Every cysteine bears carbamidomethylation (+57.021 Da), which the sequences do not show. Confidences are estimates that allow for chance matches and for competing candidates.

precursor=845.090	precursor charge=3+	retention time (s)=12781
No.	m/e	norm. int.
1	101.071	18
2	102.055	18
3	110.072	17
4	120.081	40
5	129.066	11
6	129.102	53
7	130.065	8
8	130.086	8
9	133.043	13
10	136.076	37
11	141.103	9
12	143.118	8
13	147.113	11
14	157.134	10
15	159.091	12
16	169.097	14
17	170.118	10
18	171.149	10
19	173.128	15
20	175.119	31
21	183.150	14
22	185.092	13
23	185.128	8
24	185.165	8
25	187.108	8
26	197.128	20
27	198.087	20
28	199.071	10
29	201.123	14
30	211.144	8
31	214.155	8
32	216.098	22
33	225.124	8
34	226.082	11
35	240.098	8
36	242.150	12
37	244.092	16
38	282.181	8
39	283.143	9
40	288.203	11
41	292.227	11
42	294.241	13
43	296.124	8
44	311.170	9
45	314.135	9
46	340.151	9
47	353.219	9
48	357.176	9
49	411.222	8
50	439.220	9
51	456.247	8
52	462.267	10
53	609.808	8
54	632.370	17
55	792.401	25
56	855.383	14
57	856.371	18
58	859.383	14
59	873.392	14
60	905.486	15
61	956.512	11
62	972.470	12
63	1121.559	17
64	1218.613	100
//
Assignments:
m/z 175.119: y1 +R
m/z 288.203: y2 +L
m/z 462.267: y4 +SS
m/z 632.370: y6 +GL
m/z 792.401: y7 +C
m/z 905.486: y8 +L
m/z 1121.559: y10 +SE
m/z 1218.613: y11 +P
m/z 609.808: y11^2
m/z 242.150: b2 +QL
m/z 357.176: b3 +D
m/z 456.247: b4 +V
m/z 873.392: b8
m/z 225.124: b2-NH3
m/z 340.151: b3-NH3
m/z 439.220: b4-NH3
m/z 855.383: b8-H2O
m/z 856.371: b8-NH3
m/z 101.071: a1
m/z 214.155: a2
m/z 296.124: internal PSE-H2O
m/z 314.135: internal PSE
m/z 102.055: imm. E
m/z 133.043: imm. C(cam)
Match: QLDVSSNELQSLPSELCGLSSLR at M+1
Confidence: favoured
Competing matches: QLDVSSNELQ(deam)SLPSELCGLSSLR [outside chance]
A deamidated peptide is hard to tell from a heavier isotope of the unmodified one.
Precursor neutral mass: 2532.248 Da (M+1 peak)

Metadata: Sampled organism(s): Homo sapiens. The sample: material: peripheral blood mononuclear cells; treatment: inflammatory stimulation; extract: nuclear proteins; method: Q Exactive LC-MS/MS. Cleavage enzyme: trypsin. Tandem mass spectra were obtained by HCD.